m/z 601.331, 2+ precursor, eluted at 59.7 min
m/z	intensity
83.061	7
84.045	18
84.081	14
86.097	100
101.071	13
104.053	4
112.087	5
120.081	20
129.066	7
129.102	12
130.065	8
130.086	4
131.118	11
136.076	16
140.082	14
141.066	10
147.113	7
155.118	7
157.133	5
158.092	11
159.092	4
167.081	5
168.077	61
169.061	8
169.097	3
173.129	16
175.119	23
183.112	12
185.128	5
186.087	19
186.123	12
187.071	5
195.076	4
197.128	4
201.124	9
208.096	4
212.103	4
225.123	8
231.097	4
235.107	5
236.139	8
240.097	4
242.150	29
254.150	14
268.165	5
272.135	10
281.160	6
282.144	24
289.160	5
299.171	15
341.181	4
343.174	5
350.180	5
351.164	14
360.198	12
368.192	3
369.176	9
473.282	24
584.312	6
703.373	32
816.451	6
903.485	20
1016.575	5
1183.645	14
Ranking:
* QGISLTELANR - 0.99
Modified residues: none
Share of listed intensity explained: 62%
From protein: HTH-type transcriptional regulator sinR (sinR, A0A0B6APW5)
Location: 14-24
Species: Priestia megaterium
Measured neutral mass: 1200.647 Da
Residues the ladder does not order: Q1-G2, T6-E7
Labelled peaks:
mz,ion
175.12,y1
289.16,y2
360.20,y3
473.28,y4
703.37,y6
816.45,y7
903.49,y8
1016.58,y9
186.09,b2
299.17,b3
272.14,y2-NH3
343.17,y3-NH3
584.31,y5-H2O
168.08,b2-H2O
169.06,b2-NH3
281.16,b3-H2O
282.14,b3-NH3
368.19,b4-H2O
369.18,b4-NH3
101.07,a1
158.09,a2
157.13,int(LA-CO)
173.13,int(IS-CO)
183.11,int(IS-H2O)
185.13,int(LA)
201.12,int(IS)
231.10,int(TE)
84.05,Imm-E-H2O
86.10,Imm-L/I
112.09,Imm-R-NH3

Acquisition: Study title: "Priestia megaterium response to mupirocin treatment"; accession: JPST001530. The biological material was derived from Priestia megaterium NBRC 15308 = ATCC 14581. Proteomic analysis of Priestia megaterium cells on a Q Exactive mass spectrometer. Sample conditions: strain: NBRC 15308 (ATCC 14581). Proteolytic enzyme: trypsin. Spectra were acquired on Q Exactive.